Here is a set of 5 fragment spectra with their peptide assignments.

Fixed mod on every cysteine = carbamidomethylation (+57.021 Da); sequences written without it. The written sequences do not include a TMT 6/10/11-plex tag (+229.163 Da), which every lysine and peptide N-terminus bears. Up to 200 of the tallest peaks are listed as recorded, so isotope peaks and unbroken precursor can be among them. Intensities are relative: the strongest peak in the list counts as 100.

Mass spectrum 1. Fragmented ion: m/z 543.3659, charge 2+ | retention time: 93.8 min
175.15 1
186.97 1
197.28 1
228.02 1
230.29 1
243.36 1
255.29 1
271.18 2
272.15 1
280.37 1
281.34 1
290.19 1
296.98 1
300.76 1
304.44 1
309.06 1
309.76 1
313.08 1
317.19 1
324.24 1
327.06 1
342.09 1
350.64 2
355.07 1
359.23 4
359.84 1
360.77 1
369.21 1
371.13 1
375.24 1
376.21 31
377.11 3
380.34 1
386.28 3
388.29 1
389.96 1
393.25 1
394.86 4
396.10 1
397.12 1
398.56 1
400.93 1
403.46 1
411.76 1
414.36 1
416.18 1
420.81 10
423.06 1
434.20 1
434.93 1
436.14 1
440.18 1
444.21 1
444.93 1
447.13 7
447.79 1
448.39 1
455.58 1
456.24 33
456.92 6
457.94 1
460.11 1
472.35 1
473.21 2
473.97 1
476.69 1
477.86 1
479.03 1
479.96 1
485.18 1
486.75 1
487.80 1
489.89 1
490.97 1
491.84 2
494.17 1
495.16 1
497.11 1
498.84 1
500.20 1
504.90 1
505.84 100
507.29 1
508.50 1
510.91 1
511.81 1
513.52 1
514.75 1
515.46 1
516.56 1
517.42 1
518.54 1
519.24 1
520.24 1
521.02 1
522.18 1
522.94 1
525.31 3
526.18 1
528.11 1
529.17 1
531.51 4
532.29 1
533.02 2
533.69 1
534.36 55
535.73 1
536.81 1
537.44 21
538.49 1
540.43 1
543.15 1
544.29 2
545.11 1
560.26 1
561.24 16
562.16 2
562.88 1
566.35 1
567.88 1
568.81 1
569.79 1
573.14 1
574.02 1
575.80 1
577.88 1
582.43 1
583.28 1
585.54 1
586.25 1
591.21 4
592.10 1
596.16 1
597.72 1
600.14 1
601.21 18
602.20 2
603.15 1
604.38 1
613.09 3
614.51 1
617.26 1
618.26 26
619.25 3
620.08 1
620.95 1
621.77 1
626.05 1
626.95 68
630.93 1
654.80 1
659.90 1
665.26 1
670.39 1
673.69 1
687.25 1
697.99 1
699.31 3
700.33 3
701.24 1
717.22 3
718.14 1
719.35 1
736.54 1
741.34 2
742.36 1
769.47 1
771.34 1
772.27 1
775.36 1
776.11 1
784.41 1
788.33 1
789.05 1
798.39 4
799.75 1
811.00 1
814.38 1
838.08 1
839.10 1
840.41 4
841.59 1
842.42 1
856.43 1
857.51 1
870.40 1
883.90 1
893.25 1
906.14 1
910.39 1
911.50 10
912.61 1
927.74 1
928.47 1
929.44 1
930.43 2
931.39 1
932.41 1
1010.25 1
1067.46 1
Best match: SVGLLVLR
Posterior probability: 0.90
Also possible: none found
Matched intensity: 13% | From protein: Sphingomyelin phosphodiesterase 2 (Smpd2, O70572) | Measured neutral mass: 1084.717 Da
Fragment matches: 534.36: prec-H2O 2+ | 699.31: b5 | 798.39: b6 | 911.50: b7 | 912.61: b7 isotope

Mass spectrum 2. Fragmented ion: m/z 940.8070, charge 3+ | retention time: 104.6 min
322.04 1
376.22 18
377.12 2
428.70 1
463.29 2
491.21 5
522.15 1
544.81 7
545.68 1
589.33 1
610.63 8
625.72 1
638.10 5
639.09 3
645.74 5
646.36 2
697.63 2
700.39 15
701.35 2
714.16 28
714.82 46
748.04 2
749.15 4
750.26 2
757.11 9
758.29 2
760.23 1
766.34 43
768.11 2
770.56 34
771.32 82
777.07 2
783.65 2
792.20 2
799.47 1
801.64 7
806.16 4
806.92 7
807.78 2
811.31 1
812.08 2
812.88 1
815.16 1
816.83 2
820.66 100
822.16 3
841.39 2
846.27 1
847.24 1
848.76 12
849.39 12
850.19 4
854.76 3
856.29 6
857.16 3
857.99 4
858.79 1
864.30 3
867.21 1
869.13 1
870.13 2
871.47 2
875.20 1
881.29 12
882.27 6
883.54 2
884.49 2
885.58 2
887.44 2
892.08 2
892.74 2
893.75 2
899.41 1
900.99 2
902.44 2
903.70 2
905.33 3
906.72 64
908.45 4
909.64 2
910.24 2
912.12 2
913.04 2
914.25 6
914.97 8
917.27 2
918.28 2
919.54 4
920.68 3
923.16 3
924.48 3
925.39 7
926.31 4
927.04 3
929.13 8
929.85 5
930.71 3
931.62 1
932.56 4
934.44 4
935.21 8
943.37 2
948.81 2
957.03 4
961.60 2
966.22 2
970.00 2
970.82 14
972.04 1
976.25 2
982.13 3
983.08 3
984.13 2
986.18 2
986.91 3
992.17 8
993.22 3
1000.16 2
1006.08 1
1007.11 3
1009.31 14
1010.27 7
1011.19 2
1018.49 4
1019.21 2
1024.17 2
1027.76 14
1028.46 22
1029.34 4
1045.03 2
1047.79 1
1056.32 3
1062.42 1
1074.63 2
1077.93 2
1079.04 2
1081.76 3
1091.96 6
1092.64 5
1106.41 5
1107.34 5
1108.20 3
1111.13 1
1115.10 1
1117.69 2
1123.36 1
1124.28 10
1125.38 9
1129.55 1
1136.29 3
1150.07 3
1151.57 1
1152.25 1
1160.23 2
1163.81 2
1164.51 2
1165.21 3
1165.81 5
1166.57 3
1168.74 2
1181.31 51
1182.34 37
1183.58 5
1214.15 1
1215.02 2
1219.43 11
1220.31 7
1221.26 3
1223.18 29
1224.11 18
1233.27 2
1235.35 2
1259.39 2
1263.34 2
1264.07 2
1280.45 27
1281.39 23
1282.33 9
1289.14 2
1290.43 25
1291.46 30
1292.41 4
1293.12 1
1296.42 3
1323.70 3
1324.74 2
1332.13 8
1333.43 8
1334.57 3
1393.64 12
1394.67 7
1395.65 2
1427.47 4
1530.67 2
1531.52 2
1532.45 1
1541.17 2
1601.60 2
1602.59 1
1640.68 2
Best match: GYCFVSYLAHLVGDQDQFDK
Posterior probability: 0.99
Also possible: none found
Matched intensity: 56% | From protein: Aminopeptidase B (Rnpep, Q8VCT3) | Measured neutral mass: 2819.399 Da
Fragment matches: 376.22: y1 | 377.12: y1 isotope | 491.21: y2 | 638.10: y3 | 714.82: b10 2+ | 757.11: b4 | 758.29: b4 isotope | 766.34: y4 | 771.32: b11 2+ | 820.66: b12 2+ | 848.76: b13 2+ or y13-H2O 2+ | 856.29: b5 | 857.16: b5 isotope | 857.99: y13 2+ | 881.29: y5 | 882.27: y5 isotope | 906.72: b14 2+ | 943.37: b6 | 970.82: b15 2+ | 1009.31: y6 | 1010.27: y6 isotope | 1028.46: b16 2+ | 1124.28: y7 | 1125.38: y7 isotope | 1181.31: y8 | 1182.34: y8 isotope | 1219.43: b8 | 1220.31: b8 isotope | 1223.18: b19 2+ | 1280.45: y9 | 1281.39: y9 isotope | 1290.43: b9 | 1393.64: y10 | 1394.67: y10 isotope | 1427.47: b10 | 1530.67: y11 | 1531.52: y11 isotope

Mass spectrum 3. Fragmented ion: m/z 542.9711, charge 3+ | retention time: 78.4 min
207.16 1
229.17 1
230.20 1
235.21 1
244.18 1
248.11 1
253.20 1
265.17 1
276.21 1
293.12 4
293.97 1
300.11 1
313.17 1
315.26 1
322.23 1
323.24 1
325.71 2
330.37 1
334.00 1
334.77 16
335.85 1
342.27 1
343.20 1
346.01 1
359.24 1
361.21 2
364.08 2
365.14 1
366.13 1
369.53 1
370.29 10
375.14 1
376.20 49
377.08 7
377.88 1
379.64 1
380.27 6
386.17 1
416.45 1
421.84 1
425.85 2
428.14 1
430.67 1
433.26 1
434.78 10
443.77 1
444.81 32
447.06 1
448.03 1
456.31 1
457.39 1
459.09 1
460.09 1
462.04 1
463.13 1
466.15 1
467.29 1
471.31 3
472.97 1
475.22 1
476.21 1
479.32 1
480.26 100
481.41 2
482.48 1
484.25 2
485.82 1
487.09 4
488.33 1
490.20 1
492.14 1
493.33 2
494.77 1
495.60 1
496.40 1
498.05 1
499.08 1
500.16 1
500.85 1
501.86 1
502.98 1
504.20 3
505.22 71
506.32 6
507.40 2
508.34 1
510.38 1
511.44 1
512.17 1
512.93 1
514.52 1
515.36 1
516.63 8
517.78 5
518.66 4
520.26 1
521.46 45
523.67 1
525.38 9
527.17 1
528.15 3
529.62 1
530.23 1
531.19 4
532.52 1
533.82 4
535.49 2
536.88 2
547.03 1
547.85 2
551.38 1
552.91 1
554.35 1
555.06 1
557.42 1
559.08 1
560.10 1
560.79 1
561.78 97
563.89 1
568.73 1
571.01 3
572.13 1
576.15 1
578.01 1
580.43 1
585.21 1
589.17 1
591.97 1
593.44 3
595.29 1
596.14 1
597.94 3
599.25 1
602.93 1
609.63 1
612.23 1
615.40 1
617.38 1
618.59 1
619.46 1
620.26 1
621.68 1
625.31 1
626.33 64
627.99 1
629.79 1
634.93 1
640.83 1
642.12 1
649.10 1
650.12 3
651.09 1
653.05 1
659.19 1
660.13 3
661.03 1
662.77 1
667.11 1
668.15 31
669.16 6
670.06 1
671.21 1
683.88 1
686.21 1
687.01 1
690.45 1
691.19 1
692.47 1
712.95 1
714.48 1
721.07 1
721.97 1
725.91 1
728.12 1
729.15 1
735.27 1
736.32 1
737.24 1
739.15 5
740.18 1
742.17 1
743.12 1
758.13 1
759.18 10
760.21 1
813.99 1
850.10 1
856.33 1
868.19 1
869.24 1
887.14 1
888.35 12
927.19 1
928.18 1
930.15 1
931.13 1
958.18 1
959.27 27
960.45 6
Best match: ETSLVEAYEK
Posterior probability: 0.99
Also possible: none found
Matched intensity: 75% | From protein: Dihydropyrimidinase-related protein 5 (Dpysl5, Q9EQF6) | Measured neutral mass: 1625.891 Da
Fragment matches: 334.77: y3 2+ | 370.29: y4 2+ | 376.20: y1 | 377.08: y1 isotope | 380.27: b5 2+ | 434.78: y5 2+ | 444.81: b6 2+ | 480.26: b7 2+ | 484.25: y6 2+ | 487.09: y2-H2O | 505.22: y2 | 506.32: y2 isotope | 536.88: prec-H2O 3+ | 561.78: b8 2+ | 626.33: b9 2+ | 650.12: y3-H2O | 651.09: y3-H2O isotope | 660.13: b4 | 661.03: b4 isotope | 668.15: y3 | 669.16: y3 isotope | 739.15: y4 | 740.18: y4 isotope | 759.18: b5 | 760.21: b5 isotope | 888.35: b6 | 959.27: b7 | 960.45: b7 isotope

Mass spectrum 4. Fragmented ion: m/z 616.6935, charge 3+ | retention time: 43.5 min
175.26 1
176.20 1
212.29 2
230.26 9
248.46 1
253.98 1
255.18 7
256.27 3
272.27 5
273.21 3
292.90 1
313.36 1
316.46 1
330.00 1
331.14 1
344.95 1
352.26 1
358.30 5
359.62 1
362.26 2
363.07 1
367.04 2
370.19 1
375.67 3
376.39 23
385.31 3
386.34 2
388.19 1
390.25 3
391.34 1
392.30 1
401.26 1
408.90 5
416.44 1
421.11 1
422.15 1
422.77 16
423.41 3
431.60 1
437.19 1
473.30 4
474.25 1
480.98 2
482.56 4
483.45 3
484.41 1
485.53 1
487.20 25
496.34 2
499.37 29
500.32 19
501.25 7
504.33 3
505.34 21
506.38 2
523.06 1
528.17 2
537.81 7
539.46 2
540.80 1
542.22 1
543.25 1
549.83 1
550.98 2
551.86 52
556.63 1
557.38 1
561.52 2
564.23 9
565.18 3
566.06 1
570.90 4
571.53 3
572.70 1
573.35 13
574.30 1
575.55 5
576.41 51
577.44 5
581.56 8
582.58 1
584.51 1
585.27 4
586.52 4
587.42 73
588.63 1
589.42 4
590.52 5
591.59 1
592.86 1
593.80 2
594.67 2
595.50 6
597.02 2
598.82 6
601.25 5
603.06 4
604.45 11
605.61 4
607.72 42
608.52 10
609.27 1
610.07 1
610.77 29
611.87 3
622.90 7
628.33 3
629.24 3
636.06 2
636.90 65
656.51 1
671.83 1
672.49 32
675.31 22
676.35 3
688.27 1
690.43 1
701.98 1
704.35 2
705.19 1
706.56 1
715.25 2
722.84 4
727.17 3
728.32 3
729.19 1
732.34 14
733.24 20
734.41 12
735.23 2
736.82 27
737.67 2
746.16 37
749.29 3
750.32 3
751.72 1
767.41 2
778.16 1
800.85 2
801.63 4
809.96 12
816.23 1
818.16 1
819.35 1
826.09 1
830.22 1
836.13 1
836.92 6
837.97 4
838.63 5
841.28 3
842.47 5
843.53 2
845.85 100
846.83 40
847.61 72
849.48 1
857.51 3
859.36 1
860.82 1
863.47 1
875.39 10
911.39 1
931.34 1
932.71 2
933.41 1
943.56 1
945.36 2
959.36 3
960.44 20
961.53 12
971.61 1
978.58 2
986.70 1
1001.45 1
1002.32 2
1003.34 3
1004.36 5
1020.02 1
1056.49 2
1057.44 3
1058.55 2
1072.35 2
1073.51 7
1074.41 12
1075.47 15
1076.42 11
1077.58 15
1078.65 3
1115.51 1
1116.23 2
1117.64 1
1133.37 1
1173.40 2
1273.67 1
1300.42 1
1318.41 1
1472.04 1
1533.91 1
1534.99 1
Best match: QKEEEAVAEK
Posterior probability: 0.99
Also possible: none found
Matched intensity: 37% | From protein: Microtubule-associated protein 9 (Map9, Q3TRR0) | Measured neutral mass: 1847.059 Da
Fragment matches: 376.39: y1 | 422.77: b3 2+ | 487.20: b4 2+ or y2-H2O | 505.34: y2 | 506.38: y2 isotope | 551.86: b5 2+ | 576.41: y3 | 577.44: y3 isotope | 587.42: b6 2+ | 610.77: prec-H2O 3+ | 636.90: b7 2+ | 672.49: b8 2+ | 675.31: y4 | 676.35: y4 isotope | 736.82: b9 2+ | 746.16: y9 2+ | 875.39: y6

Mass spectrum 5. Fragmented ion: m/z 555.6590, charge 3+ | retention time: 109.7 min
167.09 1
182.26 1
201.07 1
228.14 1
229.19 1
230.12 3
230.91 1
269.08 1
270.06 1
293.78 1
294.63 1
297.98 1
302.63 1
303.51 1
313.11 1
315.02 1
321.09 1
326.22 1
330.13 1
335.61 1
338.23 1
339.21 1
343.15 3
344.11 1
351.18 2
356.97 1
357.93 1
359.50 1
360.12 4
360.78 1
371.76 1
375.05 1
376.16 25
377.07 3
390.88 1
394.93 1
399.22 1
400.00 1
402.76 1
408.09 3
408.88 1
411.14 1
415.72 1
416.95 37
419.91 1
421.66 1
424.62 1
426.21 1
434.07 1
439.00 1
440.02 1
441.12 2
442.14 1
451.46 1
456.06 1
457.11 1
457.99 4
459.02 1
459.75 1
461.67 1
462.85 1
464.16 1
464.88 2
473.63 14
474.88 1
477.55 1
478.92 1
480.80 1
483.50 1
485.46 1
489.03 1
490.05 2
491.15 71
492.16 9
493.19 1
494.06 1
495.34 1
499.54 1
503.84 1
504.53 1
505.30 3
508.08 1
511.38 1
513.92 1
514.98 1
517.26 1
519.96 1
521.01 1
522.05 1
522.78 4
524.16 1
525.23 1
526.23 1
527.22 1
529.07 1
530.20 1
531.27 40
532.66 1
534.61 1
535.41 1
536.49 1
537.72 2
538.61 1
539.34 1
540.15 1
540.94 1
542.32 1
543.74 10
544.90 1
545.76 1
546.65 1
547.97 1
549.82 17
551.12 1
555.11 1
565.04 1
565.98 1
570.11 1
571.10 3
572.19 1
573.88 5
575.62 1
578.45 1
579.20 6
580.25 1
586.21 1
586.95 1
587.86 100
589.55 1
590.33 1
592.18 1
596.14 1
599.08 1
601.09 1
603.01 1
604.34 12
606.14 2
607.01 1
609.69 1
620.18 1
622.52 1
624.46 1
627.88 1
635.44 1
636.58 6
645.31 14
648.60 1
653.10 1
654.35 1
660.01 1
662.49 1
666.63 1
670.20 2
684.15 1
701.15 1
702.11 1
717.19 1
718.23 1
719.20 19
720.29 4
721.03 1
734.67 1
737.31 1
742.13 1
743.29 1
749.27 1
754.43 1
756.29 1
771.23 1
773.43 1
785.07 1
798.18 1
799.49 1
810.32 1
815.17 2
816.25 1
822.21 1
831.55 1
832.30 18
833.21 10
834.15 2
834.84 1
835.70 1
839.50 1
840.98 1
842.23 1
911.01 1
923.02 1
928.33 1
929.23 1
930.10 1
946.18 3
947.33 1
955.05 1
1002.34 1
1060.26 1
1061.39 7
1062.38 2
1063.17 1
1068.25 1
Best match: FQTLINDLDK
Posterior probability: 0.99
Also possible: none found
Matched intensity: 73% | From protein: Disheveled-associated activator of morphogenesis 1 (Daam1, Q8BPM0) | Measured neutral mass: 1663.955 Da
Fragment matches: 376.16: y1 | 416.95: y5 2+ or b5 2+ | 473.63: y6 2+ or b6 2+ | 491.15: y2 | 492.16: y2 isotope | 505.30: b2 | 531.27: b7 2+ | 549.82: prec-H2O 3+ | 587.86: b8 2+ | 604.34: y3 | 606.14: b3 | 607.01: b3 isotope | 645.31: b9 2+ or y9 2+ | 719.20: y4 or b4 | 832.30: b5 | 1061.39: b7 | 1062.38: b7 isotope

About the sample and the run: Biological source: Mus musculus. The study asks how loss of sacsin, the protein mutated in the inherited cerebellar ataxia ARSACS, causes cellular deficits. Sacsin knockout and wild type human SH-SY5Y cells and mouse primary cortical neurons were profiled by proteome, phosphoproteome, kinome and surfaceome analyses. The single run here is a TMT-multiplexed primary neuron proteome search result that combines both genotypes. Protease used: trypsin. Fragmentation = CID. Low-resolution MS/MS; allow 0.5 m/z on fragment masses.